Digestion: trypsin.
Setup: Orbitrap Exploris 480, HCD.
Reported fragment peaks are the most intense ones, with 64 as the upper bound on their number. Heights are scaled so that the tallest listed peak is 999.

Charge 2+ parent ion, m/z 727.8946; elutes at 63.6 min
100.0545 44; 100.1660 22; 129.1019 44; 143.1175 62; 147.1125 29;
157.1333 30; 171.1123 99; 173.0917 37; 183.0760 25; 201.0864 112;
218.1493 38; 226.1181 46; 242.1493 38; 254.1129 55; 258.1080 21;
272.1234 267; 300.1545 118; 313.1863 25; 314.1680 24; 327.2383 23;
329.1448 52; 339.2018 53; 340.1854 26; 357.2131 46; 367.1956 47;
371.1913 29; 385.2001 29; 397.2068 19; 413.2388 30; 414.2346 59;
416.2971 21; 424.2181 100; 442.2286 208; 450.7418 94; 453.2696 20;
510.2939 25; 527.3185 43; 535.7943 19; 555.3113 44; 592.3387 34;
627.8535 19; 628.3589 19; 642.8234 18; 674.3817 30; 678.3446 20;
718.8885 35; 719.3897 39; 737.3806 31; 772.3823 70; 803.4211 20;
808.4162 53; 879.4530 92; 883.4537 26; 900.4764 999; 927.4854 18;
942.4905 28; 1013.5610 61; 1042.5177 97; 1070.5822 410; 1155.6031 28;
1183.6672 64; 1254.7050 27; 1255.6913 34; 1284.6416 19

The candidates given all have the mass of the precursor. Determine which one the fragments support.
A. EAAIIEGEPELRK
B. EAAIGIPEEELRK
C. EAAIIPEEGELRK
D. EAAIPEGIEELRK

Which one? B, EAAIGIPEEELRK.

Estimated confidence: confident, 99%
Interpreted peaks:
129.1019: y1-H2O
143.1175: int IG-CO
147.1125: y1
171.1123: int IG
173.0917: a2
183.0760: b2-H2O
201.0864: b2
242.1493: int AIG
254.1129: b3-H2O
272.1234: b3
313.1863: int AAIG
340.1854: int IPE
367.1956: b4-H2O
397.2068: int GIPE
414.2346: a5
416.2971: y3
424.2181: b5-H2O
442.2286: b5
450.7418: y7²⁺
527.3185: a6
535.7943: y9²⁺
555.3113: b6
592.3387: y10²⁺
627.8535: y11²⁺
628.3589: y11²⁺+i
674.3817: y5
718.8885: parent-H2O²⁺
719.3897: parent-H2O²⁺+i
803.4211: y6
883.4537: y7-NH3
900.4764: y7
1013.5610: y8
1070.5822: y9
1183.6672: y10
1254.7050: y11